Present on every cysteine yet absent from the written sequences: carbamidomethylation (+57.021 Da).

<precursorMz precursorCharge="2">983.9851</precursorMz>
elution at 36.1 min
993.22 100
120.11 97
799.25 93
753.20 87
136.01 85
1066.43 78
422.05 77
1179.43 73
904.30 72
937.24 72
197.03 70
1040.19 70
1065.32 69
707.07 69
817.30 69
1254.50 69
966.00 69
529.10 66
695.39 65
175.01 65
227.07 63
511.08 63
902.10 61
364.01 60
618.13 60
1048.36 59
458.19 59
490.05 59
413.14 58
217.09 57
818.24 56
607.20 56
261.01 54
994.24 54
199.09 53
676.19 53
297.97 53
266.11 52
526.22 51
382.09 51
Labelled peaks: 707.07 -> y6; 937.24 -> y8 +TE; 1065.32 -> y9 +Q; 382.09 -> b3 +SMY; 529.10 -> b4 +F; 676.19 -> b5 +F; 902.10 -> b7 +LL; 364.01 -> b3-H2O; 511.08 -> b4-H2O; 120.11 -> Imm-F; 136.01 -> Imm-Y
Peptide matches:
1. SMYFFLLQTEQGDIFK | 0.90
PTMs: none
Molecular formula: C93H135N19O26S
Error: +0.5 ppm
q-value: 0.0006
From protein: Splicing factor 3B subunit 3 (Sf3b3, Q9W0M7)
Residues whose order the peaks leave open: S1-Y3, T9-E10, Q11-K16

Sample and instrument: Species in the dataset: Drosophila melanogaster and Homo sapiens. Sample details: strain: S2. Proteolysis was carried out with trypsin. Which instrument? Orbitrap Fusion. Fragment m/z values are accurate only to about 0.5.